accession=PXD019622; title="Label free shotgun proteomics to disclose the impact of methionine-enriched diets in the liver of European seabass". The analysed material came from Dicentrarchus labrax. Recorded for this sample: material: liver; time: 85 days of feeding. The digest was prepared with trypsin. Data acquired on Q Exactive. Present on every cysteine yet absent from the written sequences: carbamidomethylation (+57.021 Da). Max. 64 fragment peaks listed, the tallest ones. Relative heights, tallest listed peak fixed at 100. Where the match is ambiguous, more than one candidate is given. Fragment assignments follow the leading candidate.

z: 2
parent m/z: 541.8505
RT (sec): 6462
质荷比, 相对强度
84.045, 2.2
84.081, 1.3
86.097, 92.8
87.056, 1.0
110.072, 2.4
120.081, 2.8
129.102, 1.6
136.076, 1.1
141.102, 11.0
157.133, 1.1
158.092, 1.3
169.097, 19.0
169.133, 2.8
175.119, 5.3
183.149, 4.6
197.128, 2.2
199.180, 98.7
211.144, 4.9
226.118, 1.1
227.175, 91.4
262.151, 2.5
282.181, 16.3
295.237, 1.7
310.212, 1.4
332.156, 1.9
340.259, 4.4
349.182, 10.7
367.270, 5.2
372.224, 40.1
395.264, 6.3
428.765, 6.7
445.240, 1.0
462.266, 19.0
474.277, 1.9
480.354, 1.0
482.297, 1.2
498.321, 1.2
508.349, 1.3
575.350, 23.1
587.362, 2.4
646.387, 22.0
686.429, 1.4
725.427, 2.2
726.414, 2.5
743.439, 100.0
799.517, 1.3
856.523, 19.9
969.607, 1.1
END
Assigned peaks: y1 = 175.119; y2 = 262.151; y3 = 349.182; y4 = 462.266; y5 = 575.350; y6 = 646.387; y7 = 743.439; y7²⁺ = 372.224; y8 = 856.523; y8²⁺ = 428.765; y9 = 969.607; b2 = 227.175; b3 = 340.259; b5 = 508.349; y1-NH3 = 158.092; y3-NH3 = 332.156; y4-NH3 = 445.240; y7-H2O = 725.427; y7-NH3 = 726.414; a2 = 199.180; a5 = 480.354; internal-PA-CO = 141.102; internal-PA = 169.097; internal-LP-CO = 183.149; internal-LP = 211.144; internal-LPA = 282.181; internal-ILPA = 395.264; internal-PALIS = 482.297; imm L/I = 86.097
Potential peptides:
1) LILPALISSR	0.99
Mods: none; Chemical formula: C50H91N13O13; Calculated mass: 1081.6859 Da; Intensity explained: 94%; Backbone bonds with an ion: 9 of 9; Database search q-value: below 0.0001; Protein's organism: Dicentrarchus labrax; Order not shown by the fragments: none
Another precursor seems to contribute: NELHNLLDKPQLQGIPVLVLGNKR (5+), giving y4 = 474.277; y5 = 587.362; y6 = 686.429; y7 = 799.517